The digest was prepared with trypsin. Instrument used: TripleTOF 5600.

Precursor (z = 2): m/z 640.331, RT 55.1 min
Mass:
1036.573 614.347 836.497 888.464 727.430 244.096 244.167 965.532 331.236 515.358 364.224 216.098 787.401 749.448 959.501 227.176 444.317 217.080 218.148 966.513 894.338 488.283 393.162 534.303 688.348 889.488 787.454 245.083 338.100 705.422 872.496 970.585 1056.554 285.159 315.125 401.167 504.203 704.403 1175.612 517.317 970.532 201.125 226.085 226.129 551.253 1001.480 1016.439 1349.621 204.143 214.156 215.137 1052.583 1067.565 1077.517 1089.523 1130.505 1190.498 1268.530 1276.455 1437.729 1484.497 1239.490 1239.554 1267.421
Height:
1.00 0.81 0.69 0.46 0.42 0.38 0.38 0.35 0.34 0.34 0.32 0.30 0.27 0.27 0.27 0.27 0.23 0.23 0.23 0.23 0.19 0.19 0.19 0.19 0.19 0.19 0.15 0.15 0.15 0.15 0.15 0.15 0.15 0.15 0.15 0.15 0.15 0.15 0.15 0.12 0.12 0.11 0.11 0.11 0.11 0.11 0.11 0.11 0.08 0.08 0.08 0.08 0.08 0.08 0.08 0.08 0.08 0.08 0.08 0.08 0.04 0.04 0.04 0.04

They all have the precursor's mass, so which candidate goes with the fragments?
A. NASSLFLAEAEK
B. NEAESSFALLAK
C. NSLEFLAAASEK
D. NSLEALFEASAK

B. Matches (b and y ions) = 0 for A, 10 for B, 0 for C and 1 for D.

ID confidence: 99%
Peak identities:
1036.573 y10
836.497 y8
244.096 b2
965.532 y9
331.236 y3
515.358 y5
216.098 a2
749.448 y7
444.317 y4
218.148 y2
315.125 b3
201.125 y2-NH3
226.085 b2-H2O